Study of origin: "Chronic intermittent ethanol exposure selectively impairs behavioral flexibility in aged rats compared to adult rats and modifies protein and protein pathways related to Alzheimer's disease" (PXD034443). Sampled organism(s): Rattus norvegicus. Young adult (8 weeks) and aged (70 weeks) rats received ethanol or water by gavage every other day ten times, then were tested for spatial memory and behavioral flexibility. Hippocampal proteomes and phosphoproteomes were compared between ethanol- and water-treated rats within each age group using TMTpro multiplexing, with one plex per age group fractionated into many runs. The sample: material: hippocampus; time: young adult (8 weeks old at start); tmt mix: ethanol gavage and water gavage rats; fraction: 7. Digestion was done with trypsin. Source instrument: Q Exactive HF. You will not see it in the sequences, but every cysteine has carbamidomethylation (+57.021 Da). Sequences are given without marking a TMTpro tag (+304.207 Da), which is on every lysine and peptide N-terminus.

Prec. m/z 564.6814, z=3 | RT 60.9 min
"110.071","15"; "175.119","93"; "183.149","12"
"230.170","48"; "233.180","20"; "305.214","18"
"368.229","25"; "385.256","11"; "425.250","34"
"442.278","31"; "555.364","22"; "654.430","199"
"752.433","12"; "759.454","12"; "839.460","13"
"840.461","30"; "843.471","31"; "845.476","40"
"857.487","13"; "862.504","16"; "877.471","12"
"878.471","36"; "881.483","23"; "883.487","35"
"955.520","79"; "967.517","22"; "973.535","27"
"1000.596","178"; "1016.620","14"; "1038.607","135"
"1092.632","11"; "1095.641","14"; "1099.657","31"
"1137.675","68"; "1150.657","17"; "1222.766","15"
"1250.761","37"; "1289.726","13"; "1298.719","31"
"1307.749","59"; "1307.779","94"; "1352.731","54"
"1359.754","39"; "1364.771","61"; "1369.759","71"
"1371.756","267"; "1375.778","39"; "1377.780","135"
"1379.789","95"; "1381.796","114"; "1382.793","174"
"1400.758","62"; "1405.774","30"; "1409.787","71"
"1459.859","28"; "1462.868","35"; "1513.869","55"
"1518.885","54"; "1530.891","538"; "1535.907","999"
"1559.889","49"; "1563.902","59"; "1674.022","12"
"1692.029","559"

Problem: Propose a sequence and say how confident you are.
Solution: KGEDVLGPLR
Reliability: almost certain

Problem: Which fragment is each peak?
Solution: 1692.029 -> parent+, 654.430 -> y6+, 1038.607 -> b4+, 1307.779 -> b7+, 175.119 -> y1+, 955.520 -> y9+, 1137.675 -> b5+, 1250.761 -> b6+, 425.250 -> y4-NH3+, 442.278 -> y4+, 368.229 -> y3-NH3+, 555.364 -> y5+, 305.214 -> tag ion, 1222.766 -> a6+, 752.433 -> y7-NH3+, 385.256 -> y3+

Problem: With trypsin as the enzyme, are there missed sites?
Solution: n = 1; after K1.